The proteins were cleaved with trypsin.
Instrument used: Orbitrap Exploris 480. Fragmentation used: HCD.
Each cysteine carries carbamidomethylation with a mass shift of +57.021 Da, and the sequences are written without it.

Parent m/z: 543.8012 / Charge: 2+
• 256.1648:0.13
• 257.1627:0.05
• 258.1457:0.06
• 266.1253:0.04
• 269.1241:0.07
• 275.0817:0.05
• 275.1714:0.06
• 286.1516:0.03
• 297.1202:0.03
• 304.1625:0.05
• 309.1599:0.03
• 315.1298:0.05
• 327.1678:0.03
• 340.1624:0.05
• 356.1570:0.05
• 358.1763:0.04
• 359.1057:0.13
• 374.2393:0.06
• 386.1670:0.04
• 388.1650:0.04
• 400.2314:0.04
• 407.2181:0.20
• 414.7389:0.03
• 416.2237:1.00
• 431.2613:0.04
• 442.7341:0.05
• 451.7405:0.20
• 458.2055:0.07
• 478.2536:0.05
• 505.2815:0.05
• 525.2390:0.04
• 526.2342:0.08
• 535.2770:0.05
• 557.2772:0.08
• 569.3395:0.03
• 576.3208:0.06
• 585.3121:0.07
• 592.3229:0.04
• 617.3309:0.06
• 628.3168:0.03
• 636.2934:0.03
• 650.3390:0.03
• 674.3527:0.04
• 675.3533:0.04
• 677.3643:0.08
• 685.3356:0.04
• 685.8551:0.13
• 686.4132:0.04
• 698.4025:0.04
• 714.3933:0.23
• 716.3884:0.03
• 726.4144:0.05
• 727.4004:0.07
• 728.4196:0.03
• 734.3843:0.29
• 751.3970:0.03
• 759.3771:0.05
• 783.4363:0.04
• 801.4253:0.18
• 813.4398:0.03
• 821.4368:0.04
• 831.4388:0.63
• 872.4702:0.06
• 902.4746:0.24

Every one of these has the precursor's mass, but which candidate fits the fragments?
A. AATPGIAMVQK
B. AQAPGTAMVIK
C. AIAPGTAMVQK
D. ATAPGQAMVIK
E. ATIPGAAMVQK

Option: C; peptide: AIAPGTAMVQK. Tally of matched b and y ions: 4 for A, 0 for B, 11 for C, 0 for D and 5 for E.

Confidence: almost certain, 99%
Explained peaks: y2 = 275.1714, y3 = 374.2393, y4 = 505.2815, y5 = 576.3208, y6 = 677.3643, y7 = 734.3843, y8 = 831.4388, y8^2+ = 416.2237, y9 = 902.4746, y9^2+ = 451.7405, b3 = 256.1648, y2-H2O = 257.1627, y2-NH3 = 258.1457, y8-H2O^2+ = 407.2181, y9-H2O^2+ = 442.7341, int. APGT = 327.1678, int. PGTAM = 458.2055, int. PGTAMV = 557.2772